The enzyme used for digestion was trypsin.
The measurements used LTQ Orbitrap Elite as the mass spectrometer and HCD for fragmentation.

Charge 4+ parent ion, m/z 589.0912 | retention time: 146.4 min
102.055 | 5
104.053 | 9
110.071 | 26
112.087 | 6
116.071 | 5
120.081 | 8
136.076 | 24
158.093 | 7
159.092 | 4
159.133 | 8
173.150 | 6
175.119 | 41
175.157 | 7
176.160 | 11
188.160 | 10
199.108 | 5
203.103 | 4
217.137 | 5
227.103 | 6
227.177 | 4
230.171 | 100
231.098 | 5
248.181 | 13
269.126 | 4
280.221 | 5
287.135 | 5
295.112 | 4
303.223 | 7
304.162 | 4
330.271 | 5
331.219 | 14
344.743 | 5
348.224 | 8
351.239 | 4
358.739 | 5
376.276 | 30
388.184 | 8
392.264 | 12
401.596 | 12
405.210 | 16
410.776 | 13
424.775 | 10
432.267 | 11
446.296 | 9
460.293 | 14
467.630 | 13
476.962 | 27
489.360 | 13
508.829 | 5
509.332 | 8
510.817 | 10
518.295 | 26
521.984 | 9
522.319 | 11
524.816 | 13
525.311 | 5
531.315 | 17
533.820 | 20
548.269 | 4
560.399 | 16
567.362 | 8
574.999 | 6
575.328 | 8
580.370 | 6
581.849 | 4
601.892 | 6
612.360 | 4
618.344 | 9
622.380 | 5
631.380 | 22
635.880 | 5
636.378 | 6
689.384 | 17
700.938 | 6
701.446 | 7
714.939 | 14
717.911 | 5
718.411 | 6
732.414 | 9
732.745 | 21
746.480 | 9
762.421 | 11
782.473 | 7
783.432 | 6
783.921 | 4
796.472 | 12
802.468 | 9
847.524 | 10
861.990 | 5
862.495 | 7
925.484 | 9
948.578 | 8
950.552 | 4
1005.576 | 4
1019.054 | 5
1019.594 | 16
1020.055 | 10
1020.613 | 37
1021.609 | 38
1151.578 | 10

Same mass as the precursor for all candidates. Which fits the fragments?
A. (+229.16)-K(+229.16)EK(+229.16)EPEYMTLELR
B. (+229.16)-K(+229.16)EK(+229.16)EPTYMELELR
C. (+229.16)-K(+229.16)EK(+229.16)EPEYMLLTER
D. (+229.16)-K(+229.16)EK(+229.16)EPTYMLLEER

(+229.16)-K(+229.16)EK(+229.16)EPEYMLLTER, candidate C. Matched b and y ions: 15 for A, 10 for B, 17 for C and 10 for D.

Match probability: 99%
Peak identities: 102.055 E immonium; 104.053 M immonium; 112.087 R-NH3 immonium; 136.076 Y immonium; 158.093 y1-NH3; 175.119 y1; 230.171 whole tag; 287.135 y2-NH3; 304.162 y2; 358.739 b2++; 388.184 y3-NH3; 401.596 b4+++; 405.210 y3; 476.962 b6+++; 518.295 y4; 531.315 b7+++; 574.999 b8+++; 575.328 b8+++ iso1; 601.892 b4++; 631.380 y5; 714.939 b6++; 762.421 y6; 796.472 b7++; 861.990 b8++; 862.495 b8++ iso1; 925.484 y7; 1151.578 y9